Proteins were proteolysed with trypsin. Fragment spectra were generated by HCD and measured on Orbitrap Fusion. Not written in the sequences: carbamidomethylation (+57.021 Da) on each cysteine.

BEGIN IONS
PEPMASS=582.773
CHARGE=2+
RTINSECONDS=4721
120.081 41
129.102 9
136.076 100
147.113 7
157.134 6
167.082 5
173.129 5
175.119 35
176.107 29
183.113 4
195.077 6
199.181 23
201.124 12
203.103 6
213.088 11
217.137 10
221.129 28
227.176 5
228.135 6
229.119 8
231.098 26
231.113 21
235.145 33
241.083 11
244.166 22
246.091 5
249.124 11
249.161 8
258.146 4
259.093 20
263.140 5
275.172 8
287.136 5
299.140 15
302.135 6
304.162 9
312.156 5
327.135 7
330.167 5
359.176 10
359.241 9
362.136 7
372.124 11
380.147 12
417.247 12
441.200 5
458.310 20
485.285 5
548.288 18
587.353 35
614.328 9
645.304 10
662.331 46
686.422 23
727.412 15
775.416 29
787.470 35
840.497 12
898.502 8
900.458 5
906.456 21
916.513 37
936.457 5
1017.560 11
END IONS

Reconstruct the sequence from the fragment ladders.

In neutral form, the 2+ precursor at m/z 582.773 has a mass of 1163.531 Da.

The y ions, taken from the C-terminus, build up from water plus a proton (19.018):
y1 175.119: +156.101 = R
y2 304.162: +129.043 = E
y3 417.247: +113.085 = L/I
y4 548.288: +131.041 = M
y5 662.331: +114.043 = N
y6 775.416: +113.085 = L/I
y7 906.456: +131.040 = M
From the end of the y ladder to the whole peptide (MH+): 258.08 = tentatively E + E

The steps fix <258.08>MLNMLER, where a mass stands for residues that they leave open. Read L as L or I.

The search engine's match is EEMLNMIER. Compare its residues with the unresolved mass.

258.08 = EE (calculated 258.085)
Peptide mass: 1163.531 Da (calculated).

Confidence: high, 99%
Marked peaks: 175.119: y1 | 231.098: a2 | 241.083: b2-18 | 259.093: b2 | 287.136: y2-17 | 304.162: y2 | 359.176: internal MLN | 362.136: a3 | 372.124: b3-18 | 417.247: y3 | 548.288: y4 | 645.304: y5-17 | 662.331: y5 | 775.416: y6 | 906.456: y7